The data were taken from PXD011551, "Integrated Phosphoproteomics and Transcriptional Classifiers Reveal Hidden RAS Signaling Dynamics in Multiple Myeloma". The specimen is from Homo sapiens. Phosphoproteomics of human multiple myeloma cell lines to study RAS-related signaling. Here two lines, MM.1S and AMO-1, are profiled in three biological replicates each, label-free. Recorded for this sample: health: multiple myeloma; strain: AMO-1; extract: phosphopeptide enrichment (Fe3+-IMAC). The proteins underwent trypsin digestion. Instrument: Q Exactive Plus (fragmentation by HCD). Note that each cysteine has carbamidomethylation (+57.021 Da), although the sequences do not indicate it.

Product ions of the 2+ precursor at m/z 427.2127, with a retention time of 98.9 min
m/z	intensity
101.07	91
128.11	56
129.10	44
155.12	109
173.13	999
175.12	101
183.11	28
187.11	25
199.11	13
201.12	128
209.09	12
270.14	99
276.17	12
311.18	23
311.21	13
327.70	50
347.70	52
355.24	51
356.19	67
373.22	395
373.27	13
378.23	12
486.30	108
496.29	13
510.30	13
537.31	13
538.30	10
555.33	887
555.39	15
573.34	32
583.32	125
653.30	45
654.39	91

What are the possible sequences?
TVS[Phospho]LPTR
Probability correct: 99%

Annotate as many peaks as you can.
y1 175.12 | y2 276.17 | y3 373.22 | y4 486.30 | y5 653.30 | b2 201.12 | y3-17 356.19 | y5-98 555.33 | y6-98 654.39 | y6-98(2+) 327.70 | b2-18 183.11 | b3-98 270.14 | a2 173.13 | precursor-98(2+) 378.23 | internal-PT 199.11